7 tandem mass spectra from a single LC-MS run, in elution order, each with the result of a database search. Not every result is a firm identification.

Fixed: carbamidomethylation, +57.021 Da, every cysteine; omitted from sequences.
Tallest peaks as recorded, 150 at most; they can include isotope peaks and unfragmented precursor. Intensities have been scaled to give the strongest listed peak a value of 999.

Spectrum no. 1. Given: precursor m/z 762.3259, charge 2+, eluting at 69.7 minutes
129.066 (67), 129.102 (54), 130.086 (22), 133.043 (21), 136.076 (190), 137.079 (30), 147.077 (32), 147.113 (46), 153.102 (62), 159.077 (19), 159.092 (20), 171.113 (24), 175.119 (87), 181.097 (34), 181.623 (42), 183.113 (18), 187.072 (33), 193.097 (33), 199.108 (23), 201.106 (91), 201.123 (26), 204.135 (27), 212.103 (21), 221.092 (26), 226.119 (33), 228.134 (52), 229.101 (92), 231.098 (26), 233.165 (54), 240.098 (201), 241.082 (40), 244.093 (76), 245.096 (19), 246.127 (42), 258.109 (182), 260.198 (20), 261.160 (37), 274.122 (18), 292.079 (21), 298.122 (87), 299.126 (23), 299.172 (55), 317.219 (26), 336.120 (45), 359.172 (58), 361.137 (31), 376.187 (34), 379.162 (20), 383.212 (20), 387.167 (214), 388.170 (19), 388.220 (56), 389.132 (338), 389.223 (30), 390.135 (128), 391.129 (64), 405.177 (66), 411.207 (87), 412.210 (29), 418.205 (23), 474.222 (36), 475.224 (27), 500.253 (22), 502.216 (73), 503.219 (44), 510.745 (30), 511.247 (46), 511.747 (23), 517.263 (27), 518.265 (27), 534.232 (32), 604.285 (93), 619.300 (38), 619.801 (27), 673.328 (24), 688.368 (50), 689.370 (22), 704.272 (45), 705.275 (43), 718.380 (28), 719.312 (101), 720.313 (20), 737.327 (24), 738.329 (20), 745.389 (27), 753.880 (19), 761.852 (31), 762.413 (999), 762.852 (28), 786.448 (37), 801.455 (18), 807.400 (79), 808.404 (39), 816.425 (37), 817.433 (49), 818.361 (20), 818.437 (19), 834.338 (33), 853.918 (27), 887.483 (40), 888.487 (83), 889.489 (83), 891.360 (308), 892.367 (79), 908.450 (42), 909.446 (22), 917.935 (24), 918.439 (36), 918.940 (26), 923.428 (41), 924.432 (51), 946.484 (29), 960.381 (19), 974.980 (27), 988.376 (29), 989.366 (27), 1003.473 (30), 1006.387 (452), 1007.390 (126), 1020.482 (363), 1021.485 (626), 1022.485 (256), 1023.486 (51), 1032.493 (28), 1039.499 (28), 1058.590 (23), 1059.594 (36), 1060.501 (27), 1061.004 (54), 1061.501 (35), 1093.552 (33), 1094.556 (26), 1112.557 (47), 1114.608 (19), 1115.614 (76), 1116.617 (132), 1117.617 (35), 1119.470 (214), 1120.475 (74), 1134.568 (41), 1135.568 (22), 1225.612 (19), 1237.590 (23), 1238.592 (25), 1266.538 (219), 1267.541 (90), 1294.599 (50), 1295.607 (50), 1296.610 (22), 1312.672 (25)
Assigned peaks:
159.092,imm(W)
175.119,y1
240.098,b2-H2O
241.082,b2-NH3
258.109,b2
376.187,int FLD
387.167,b3-H2O
388.170,b3-H2O isotope
405.177,b3
418.205,y3
500.253,b4-H2O
518.265,b4
604.285,y4
719.312,y5
720.313,y5 isotope
834.338,y6
891.360,y7
892.367,y7 isotope
988.376,y8-H2O
989.366,y8-NH3
1006.387,y8
1007.390,y8 isotope
1119.470,y9
1120.475,y9 isotope
1266.538,y10
1267.541,y10 isotope
Call: EQFLDGDDWT[+27.9949]NR
Confidence: good
Explained intensity: 28%
Residues the ladder does not order: E1-Q2, T10-N11

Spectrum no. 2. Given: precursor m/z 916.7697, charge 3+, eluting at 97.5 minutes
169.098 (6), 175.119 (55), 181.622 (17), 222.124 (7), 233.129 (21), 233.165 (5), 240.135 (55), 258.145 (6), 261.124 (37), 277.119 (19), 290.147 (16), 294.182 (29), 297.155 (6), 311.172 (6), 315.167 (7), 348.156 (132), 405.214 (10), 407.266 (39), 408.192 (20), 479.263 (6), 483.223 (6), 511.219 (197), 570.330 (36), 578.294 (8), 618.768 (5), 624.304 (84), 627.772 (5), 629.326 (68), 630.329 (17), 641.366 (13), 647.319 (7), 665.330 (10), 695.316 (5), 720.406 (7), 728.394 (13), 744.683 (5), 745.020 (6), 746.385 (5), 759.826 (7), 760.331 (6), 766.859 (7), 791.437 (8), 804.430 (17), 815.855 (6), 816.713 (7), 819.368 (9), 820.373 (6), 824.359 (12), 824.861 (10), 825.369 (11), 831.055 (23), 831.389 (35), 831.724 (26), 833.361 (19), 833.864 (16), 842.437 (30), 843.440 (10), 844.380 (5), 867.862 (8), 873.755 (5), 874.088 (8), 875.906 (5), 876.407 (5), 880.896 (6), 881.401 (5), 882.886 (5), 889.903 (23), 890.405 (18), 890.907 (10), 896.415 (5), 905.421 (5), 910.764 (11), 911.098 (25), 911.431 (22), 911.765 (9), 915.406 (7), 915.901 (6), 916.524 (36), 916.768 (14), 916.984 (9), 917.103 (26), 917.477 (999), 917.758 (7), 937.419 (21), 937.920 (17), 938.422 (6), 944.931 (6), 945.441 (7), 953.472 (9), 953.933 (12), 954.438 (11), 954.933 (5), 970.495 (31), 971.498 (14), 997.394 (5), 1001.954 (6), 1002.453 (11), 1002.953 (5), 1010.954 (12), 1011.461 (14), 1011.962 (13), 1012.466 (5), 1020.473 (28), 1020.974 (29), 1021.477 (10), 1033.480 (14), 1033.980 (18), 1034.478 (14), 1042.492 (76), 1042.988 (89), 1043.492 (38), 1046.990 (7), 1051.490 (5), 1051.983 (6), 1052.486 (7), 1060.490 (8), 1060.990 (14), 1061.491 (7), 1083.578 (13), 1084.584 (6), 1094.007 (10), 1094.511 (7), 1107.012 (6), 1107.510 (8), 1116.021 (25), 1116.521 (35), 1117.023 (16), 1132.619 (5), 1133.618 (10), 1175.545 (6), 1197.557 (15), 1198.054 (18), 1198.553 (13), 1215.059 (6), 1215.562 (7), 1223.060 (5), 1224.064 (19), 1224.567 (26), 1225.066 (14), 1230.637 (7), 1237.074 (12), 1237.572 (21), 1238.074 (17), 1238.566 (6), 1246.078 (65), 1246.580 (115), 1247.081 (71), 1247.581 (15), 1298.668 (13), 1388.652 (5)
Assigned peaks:
169.098,b3-H2O++
175.119,y1
233.129,int PY-CO
240.135,b2-H2O
258.145,b2
261.124,int PY
290.147,y2
311.172,int NVP
315.167,y5++
408.192,int PYF
618.768,b10-H2O++
627.772,b10++
629.326,y5
630.329,y5 isotope
647.319,b5-H2O
665.330,b5
728.394,y6
759.826,b12++
760.331,b12++ isotope
815.855,y13-NH3++
831.055,y20+++
831.389,y20+++ isotope
831.724,y20+++ 2nd isotope
833.361,b13++
833.864,b13++ isotope
842.437,y7
843.440,y7 isotope
873.755,y21+++
874.088,y21+++ isotope
880.896,b14-H2O++
881.401,b14-H2O++ isotope
889.903,b14++
890.405,b14++ isotope
890.907,b14++ 2nd isotope
910.764,parent-H2O+++
911.098,parent-NH3+++
911.431,parent-NH3+++ isotope
911.765,parent-NH3+++ 2nd isotope
916.768,parent+++
917.103,parent+++ isotope
937.419,y15++
937.920,y15++ isotope
938.422,y15++ 2nd isotope
944.931,b15-H2O++
945.441,b15-H2O++ isotope
953.472,y8-NH3
953.933,b15++
954.438,b15++ isotope
954.933,b15++ 2nd isotope
970.495,y8
971.498,y8 isotope
1001.954,b16-H2O++
1002.453,b16-H2O++ isotope
1002.953,b16-H2O++ 2nd isotope
1010.954,b16++
1011.461,b16++ isotope
1011.962,b16++ 2nd isotope
1012.466,b16++ 3rd isotope
1033.480,y17-H2O++
1033.980,y17-H2O++ isotope
1034.478,y17-H2O++ 2nd isotope
1042.492,y17++
1042.988,y17++ isotope
1043.492,y17++ 2nd isotope
1051.490,b17-H2O++
1051.983,b17-H2O++ isotope
1052.486,b17-H2O++ 2nd isotope
1060.490,b17++
1060.990,b17++ isotope
1061.491,b17++ 2nd isotope
1083.578,y9
1084.584,y9 isotope
1107.012,y18-H2O++
1107.510,y18-H2O++ isotope
1116.021,y18++
1116.521,y18++ isotope
1117.023,y18++ 2nd isotope
1197.557,y19++
1198.054,y19++ isotope
1198.553,y19++ 2nd isotope
1230.637,y10
1237.074,y20-H2O++
1237.572,y20-NH3++
1238.074,y20-NH3++ isotope
1238.566,y20-NH3++ 2nd isotope
1246.078,y20++
1246.580,y20++ isotope
1247.081,y20++ 2nd isotope
1247.581,y20++ 3rd isotope
Call: EKPYFPIPEDYTFIQNVPLEDR with a calcium ion in place of two protons (+37.947 Da); the site is not settled
Confidence: good

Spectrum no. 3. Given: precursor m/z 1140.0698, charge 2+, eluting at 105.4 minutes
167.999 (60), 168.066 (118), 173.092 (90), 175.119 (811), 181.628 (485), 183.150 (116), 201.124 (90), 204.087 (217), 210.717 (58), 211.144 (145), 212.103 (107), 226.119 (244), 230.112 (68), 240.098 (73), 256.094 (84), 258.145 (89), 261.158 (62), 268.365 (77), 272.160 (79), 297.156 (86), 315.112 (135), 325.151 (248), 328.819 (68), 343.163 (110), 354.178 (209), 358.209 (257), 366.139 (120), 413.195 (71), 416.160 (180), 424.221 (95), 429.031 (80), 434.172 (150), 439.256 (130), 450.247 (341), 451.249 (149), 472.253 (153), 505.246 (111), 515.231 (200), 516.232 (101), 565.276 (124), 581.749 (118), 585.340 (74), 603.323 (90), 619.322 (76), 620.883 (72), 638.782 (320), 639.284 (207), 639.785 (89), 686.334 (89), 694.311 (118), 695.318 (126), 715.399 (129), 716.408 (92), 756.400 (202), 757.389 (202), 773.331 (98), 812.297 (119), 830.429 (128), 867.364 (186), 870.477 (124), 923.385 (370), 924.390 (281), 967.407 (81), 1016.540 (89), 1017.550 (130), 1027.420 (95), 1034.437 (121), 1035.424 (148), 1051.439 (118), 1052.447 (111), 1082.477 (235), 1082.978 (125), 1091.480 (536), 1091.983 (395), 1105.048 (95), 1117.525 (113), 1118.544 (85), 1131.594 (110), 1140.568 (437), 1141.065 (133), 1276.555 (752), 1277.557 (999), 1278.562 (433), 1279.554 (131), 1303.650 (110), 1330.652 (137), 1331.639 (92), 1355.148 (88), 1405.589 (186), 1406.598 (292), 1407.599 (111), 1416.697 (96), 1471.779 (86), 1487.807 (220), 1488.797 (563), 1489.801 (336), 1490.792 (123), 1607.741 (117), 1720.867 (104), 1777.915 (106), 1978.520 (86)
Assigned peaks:
201.124,a2
258.145,a3
261.158,y2
358.209,y3
472.253,y4
585.340,y5
757.389,y7
773.331,b8-H2O
870.477,y8
1017.550,y9
1471.779,y13-NH3
1488.797,y13
1489.801,y13 isotope
1490.792,y13 2nd isotope
1777.915,y16
Call: VEGSESTTPFNLFIGN[+0.9840]LNPNK
Confidence: good
Explained intensity: 14%
Residues the ladder does not order: V1-E5, S6-T8, P9-L12, G15-N16, N20-K21

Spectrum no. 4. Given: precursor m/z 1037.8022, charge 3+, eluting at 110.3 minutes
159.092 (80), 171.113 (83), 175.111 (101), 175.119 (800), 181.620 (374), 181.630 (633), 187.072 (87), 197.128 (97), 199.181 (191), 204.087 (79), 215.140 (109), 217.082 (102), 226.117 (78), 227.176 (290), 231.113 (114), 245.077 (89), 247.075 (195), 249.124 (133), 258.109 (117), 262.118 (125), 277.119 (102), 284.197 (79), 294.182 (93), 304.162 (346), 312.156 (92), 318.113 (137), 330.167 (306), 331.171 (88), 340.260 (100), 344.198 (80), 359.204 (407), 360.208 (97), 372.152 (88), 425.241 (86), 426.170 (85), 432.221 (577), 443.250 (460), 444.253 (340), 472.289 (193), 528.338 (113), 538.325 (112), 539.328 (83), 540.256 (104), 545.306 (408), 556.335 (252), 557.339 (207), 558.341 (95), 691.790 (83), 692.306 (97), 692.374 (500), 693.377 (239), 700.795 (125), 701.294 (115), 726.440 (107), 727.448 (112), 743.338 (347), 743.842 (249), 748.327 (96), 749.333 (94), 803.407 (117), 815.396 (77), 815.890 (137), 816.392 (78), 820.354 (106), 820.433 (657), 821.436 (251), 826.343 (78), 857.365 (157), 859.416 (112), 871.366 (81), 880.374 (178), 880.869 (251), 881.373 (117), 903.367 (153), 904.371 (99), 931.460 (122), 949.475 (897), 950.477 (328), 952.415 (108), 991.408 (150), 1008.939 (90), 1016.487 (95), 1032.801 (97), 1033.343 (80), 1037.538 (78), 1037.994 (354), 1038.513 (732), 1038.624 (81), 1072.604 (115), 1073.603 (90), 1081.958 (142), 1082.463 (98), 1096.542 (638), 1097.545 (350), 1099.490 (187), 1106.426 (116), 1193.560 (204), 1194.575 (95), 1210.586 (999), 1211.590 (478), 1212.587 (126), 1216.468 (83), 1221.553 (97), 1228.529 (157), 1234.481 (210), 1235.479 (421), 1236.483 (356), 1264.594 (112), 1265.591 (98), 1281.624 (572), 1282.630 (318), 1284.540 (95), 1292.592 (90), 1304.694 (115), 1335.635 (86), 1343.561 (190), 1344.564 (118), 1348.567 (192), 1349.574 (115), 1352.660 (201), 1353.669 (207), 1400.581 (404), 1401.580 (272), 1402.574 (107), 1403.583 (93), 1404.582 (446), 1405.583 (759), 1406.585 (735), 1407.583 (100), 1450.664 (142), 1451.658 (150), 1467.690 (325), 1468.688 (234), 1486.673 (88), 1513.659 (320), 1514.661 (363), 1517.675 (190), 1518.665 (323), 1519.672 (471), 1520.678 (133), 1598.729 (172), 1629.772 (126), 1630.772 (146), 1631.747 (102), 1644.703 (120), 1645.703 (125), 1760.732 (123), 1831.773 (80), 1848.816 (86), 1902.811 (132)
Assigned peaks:
171.113,int GI
175.119,y1
187.072,int DA
197.128,int PV
215.140,int TL
217.082,int ED-CO
231.113,b2-H2O
245.077,int ED
247.075,int MD
249.124,b2
258.109,int EQ
262.118,int NF
277.119,int FE
304.162,y2
312.156,int TLD-H2O
318.113,int MDA
330.167,int TLD
331.171,int TLD isotope
344.198,b3-H2O
372.152,int DAAN
432.221,y3
545.306,y4
691.790,b12-H2O++
692.374,y5
693.377,y5 isotope
700.795,b12++
701.294,b12++ isotope
748.327,b13-H2O++
803.407,y6-NH3
820.433,y6
821.436,y6 isotope
871.366,b15-H2O++
880.374,b15++
880.869,b15++ isotope
881.373,b15++ 2nd isotope
903.367,b7
904.371,b7 isotope
931.460,y7-H2O
949.475,y7
950.477,y7 isotope
1081.958,b19++
1082.463,b19++ isotope
1096.542,y8
1097.545,y8 isotope
1099.490,b9
1193.560,y9-NH3
1210.586,y9
1211.590,y9 isotope
1212.587,y9 2nd isotope
1228.529,b10
1264.594,y10-NH3
1265.591,y10-NH3 isotope
1281.624,y10
1282.630,y10 isotope
1335.635,y11-NH3
1343.561,b11
1344.564,b11 isotope
1352.660,y11
1353.669,y11 isotope
1400.581,b12
1401.580,b12 isotope
1402.574,b12 2nd isotope
1403.583,b12 3rd isotope
1450.664,y12-NH3
1451.658,y12-NH3 isotope
1467.690,y12
1468.688,y12 isotope
1513.659,b13
1514.661,b13 isotope
1598.729,y13
1644.703,b14
1645.703,b14 isotope
Call: FTLDCT[+27.9949]HPVEDGIMDAANFEQFLQER
Confidence: fair

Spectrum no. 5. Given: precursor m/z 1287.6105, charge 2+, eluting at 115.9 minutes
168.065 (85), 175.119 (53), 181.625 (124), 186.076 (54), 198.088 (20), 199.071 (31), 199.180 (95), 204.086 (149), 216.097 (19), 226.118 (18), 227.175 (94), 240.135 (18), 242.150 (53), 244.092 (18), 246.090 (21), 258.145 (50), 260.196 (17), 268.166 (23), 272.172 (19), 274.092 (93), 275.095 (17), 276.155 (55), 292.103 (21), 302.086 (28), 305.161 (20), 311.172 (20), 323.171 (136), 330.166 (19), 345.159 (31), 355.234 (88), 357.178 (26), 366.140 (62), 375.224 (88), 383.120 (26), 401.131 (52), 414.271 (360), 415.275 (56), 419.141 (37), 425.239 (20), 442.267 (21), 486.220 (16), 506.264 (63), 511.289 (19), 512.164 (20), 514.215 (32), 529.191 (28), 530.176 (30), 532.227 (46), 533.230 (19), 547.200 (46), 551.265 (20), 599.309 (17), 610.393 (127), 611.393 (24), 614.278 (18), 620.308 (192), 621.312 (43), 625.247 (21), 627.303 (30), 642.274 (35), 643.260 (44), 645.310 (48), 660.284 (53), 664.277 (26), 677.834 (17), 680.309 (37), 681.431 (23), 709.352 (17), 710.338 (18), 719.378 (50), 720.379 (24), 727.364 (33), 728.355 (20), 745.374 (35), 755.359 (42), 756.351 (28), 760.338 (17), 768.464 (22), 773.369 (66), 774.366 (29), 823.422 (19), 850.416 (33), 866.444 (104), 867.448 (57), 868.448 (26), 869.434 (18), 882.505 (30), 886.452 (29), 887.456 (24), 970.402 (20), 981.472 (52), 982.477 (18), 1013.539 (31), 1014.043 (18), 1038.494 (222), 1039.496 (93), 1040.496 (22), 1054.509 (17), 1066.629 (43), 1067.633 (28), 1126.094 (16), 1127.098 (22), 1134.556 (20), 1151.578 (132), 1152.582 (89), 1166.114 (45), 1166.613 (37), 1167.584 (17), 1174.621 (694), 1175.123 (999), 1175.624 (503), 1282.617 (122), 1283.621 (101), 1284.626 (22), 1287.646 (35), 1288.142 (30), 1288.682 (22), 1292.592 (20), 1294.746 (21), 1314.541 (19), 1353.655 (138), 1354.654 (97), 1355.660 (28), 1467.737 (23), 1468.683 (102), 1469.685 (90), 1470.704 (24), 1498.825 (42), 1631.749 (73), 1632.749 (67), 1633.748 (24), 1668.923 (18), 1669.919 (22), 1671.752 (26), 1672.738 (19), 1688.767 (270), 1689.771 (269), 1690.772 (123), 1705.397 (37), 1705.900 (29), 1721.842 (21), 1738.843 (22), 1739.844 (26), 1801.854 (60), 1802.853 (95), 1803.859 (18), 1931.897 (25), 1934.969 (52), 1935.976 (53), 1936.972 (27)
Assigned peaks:
199.180,a2
227.175,b2
258.145,y2-H2O
276.155,y2
345.159,int VNM
355.234,b3
375.224,y3
414.271,a4
415.275,a4 isotope
419.141,int SSS[+27.9949]E
425.239,b4-NH3
442.267,b4
506.264,y4
511.289,b5-H2O
620.308,y5
621.312,y5 isotope
627.303,b6-NH3
719.378,y6
720.379,y6 isotope
745.374,a7
755.359,b7-H2O
773.369,b7
774.366,b7 isotope
866.444,y7
867.448,y7 isotope
868.448,y7 2nd isotope
886.452,b8
887.456,b8 isotope
981.472,y8
982.477,y8 isotope
1038.494,y9
1039.496,y9 isotope
1040.496,y9 2nd isotope
1134.556,y10-NH3
1151.578,y10
1152.582,y10 isotope
1282.617,y11
1283.621,y11 isotope
1284.626,y11 2nd isotope
1292.592,b12
1353.655,y12
1354.654,y12 isotope
1355.660,y12 2nd isotope
1468.683,y13
1469.685,y13 isotope
1631.749,y14
1632.749,y14 isotope
1633.748,y14 2nd isotope
1671.752,y15-NH3
1688.767,y15
1689.771,y15 isotope
1690.772,y15 2nd isotope
1801.854,y16
1802.853,y16 isotope
1803.859,y16 2nd isotope
Call: ILQSSS[+27.9949]EIGYDAMLGDFVNMVEK
Confidence: fair
Competing matches: ILQSS[+27.9949]SEIGYDAMLGDFVNMVEK [speculative]
These differ only in where the modification sits.

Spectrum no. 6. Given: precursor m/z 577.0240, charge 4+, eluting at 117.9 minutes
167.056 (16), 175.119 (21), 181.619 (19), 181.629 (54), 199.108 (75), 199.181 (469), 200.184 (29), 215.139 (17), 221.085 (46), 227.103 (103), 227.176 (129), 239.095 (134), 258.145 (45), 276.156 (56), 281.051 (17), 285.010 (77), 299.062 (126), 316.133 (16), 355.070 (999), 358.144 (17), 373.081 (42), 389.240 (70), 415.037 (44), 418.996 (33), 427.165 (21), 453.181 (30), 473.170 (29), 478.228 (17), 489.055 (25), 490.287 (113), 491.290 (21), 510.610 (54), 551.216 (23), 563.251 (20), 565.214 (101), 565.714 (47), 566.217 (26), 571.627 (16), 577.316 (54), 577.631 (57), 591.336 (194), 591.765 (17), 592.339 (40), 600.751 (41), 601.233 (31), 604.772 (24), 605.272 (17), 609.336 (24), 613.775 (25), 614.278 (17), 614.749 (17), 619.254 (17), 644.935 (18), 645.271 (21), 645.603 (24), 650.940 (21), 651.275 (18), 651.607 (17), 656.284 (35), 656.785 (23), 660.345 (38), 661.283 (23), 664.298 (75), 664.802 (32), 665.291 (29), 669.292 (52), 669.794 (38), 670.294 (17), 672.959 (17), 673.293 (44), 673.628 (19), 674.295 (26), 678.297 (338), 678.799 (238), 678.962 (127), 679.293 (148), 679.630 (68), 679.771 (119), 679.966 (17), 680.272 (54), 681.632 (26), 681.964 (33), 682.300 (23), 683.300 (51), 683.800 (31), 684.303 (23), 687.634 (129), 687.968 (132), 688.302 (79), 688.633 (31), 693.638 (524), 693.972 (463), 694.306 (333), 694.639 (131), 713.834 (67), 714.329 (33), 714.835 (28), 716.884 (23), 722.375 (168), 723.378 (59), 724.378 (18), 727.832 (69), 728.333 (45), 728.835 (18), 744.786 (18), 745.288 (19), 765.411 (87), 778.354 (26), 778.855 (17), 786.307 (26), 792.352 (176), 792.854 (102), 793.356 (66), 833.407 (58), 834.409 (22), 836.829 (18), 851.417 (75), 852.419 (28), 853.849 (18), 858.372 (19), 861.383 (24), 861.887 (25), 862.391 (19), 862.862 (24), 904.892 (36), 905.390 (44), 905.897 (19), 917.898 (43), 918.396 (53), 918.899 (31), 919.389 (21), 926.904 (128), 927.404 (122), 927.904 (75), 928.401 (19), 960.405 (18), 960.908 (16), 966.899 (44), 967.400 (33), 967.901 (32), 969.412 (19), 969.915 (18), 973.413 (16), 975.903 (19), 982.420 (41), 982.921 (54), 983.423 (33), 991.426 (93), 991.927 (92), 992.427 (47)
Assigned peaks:
199.181,a2
200.184,a2 isotope
227.176,b2
258.145,y2-H2O
276.156,y2
358.144,int PEM
389.240,y3
473.170,int PEMD
490.287,y4
491.290,y4 isotope
591.336,y5
592.339,y5 isotope
601.233,int PEMDQ
683.300,y11++
683.800,y11++ isotope
684.303,y11++ 2nd isotope
722.375,y6
723.378,y6 isotope
724.378,y6 2nd isotope
833.407,y7-H2O
834.409,y7-H2O isotope
851.417,y7
852.419,y7 isotope
861.383,y14++
861.887,y14++ isotope
862.391,y14++ 2nd isotope
917.898,y15-H2O++
918.396,y15-NH3++
918.899,y15-NH3++ isotope
926.904,y15++
927.404,y15++ isotope
927.904,y15++ 2nd isotope
928.401,y15++ 3rd isotope
982.420,y16-H2O++
982.921,y16-NH3++
983.423,y16-NH3++ isotope
991.426,y16++
991.927,y16++ isotope
992.427,y16++ 2nd isotope
Call: LIPEMDQIFTEVEMTTLEK with a calcium ion in place of two protons (+37.947 Da); the site is not settled
Confidence: good

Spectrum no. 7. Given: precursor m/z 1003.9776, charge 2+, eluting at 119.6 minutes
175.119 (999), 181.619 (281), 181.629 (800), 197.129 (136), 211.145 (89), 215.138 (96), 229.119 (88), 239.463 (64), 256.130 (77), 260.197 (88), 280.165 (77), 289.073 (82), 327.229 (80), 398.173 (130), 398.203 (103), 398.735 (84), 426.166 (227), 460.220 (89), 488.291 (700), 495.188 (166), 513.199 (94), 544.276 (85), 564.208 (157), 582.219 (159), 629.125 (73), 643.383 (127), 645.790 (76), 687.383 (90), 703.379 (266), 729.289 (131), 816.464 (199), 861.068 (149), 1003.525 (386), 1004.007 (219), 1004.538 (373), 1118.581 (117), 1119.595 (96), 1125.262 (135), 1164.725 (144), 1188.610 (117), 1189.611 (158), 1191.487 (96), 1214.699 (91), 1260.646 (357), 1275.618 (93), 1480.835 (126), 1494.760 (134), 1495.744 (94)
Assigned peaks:
260.197,y2
398.173,a3
426.166,b3
488.291,y4
495.188,b4-H2O
513.199,b4
582.219,b5-H2O
703.379,y6
729.289,b6-H2O
816.464,y7
1191.487,b10
1260.646,y11
1494.760,y13
Call: [+27.9949]-SYFSSFTDDIISQPMLK
Confidence: speculative
Competing matches: S[+27.9949]YFSSFTDDIISQPMLK [speculative]; SYFS[+27.9949]SFTDDIISQPMLK [speculative]
These differ only in where the modification sits.

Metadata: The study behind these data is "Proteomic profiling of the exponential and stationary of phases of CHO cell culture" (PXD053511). Material from Cricetulus griseus was analysed. The sample: strain: CHO-K1GS (non-antibody producing); material: cell pellet; medium: CD FortiCHO with 4 mM L-glutamine; treatment: cycloheximide before harvest; dose: 100 µg/ml for 5 min; time: 96 h (exponential phase). Enzyme used for proteolysis: trypsin. The mass spectrometer used was Orbitrap Eclipse, with HCD as the fragmentation method.